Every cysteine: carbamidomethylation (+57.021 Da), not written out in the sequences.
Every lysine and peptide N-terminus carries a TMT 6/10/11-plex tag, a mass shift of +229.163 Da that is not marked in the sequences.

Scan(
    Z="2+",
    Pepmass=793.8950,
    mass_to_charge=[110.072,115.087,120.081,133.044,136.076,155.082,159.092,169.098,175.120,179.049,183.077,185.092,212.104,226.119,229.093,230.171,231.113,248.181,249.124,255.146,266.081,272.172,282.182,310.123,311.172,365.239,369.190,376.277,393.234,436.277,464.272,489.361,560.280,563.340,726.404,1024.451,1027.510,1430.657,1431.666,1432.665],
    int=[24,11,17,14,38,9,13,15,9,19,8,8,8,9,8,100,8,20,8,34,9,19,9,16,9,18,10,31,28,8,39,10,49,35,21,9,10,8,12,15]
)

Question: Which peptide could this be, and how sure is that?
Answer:
1) YAVYWN[+0.9840]SSNPR, high, 99%

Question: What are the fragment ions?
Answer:
m/z 136.076: imm Y
m/z 159.092: imm W
m/z 175.120: y1
m/z 212.104: internal NP
m/z 230.171: whole tag
m/z 255.146: y2-NH3
m/z 272.172: y2
m/z 365.239: a1
m/z 369.190: y3-NH3
m/z 393.234: b1
m/z 436.277: a2
m/z 464.272: b2
m/z 560.280: y5
m/z 563.340: b3
m/z 726.404: b4
m/z 1024.451: y8
m/z 1027.510: b6

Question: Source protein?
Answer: Ephrin-A5 (Efna5, O08543), residues 32 to 42.

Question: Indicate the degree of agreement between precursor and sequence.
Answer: The calculated value is m/z 793.8937, and the resulting error is +1.7 ppm.

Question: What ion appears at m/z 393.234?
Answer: The signal at m/z 393.234 is annotated b1: the first residue (Y), charge 1+.

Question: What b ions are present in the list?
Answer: b1, b2, b3, b4 and b6.